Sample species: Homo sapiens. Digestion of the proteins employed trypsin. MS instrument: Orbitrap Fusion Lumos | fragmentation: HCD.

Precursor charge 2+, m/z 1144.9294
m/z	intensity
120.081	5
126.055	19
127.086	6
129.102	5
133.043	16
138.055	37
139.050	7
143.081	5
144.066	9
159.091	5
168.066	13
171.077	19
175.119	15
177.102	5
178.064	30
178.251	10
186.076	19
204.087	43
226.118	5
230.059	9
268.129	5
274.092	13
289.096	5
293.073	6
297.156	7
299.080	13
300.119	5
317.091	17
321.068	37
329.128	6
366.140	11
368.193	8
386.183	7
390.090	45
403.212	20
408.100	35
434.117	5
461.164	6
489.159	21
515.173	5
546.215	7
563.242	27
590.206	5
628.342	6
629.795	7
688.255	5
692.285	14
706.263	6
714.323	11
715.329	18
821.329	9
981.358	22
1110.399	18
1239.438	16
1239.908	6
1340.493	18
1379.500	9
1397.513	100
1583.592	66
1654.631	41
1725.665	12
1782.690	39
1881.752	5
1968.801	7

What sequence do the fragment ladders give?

The precursor sits at m/z 1144.9294 with charge 2+, so the neutral mass is 2287.844 Da.

Reading from the C-terminal end, the y series starts at water plus a proton (19.018):
y1 175.119: +156.101 = R
y3 403.212: +228.093 = possibly D + L/I, or E + V, or M + P, or N + N (order not shown)
y4 563.242: +160.030 = C(+57.02)
y5 692.285: +129.043 = E
y6 821.329: +129.044 = E
y7 981.358: +160.029 = C(+57.02)
y8 1110.399: +129.041 = E
y9 1239.438: +129.039 = E
y10 1340.493: +101.055 = T
y11 1397.513: +57.020 = G
y12 1583.592: +186.079 = W
y13 1654.631: +71.039 = A
y14 1725.665: +71.034 = A
y15 1782.690: +57.025 = G
y16 1881.752: +99.062 = V
y17 1968.801: +87.049 = S
MH+ minus the last y ion: 320.05 = a mass that would fit C(+57.02) + C(+57.02)

b ladder, starting at 1.007 for a proton, read from the N-terminus:
b2 321.068: +320.061 = a mass that would fit C(+57.02) + C(+57.02)
b3 408.100: +87.032 = S
b? 706.263: +298.163 = a stretch that the mass alone does not identify

Result: (320.061 Da)SVGAAWGTEEC[+57.0215]EEC[+57.0215](228.093 Da)R, incomplete where a mass is shown.

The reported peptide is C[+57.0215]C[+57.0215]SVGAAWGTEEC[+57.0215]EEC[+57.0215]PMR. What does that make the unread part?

The gap of 320.061 is C[+57.0215]C[+57.0215], calculated 320.061.
The gap of 228.093 is PM, calculated 228.093.
The whole peptide comes to 2287.842 Da, against 2287.844 measured.

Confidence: almost certain, 99%
Fragment ions: 175.119: y1, 403.212: y3, 563.242: y4, 692.285: y5, 821.329: y6, 981.358: y7, 1110.399: y8, 1239.438: y9, 1340.493: y10, 1397.513: y11, 1583.592: y12, 1654.631: y13, 1725.665: y14, 1782.690: y15, 1881.752: y16, 1968.801: y17, 321.068: b2, 408.100: b3, 706.263: b7, 386.183: y3-NH3, 546.215: y4-NH3, 1379.500: y11-H2O, 390.090: b3-H2O, 489.159: b4-H2O, 688.255: b7-H2O, 133.043: a1, 293.073: a2, 143.081: internal-AA, 159.091: imm(W)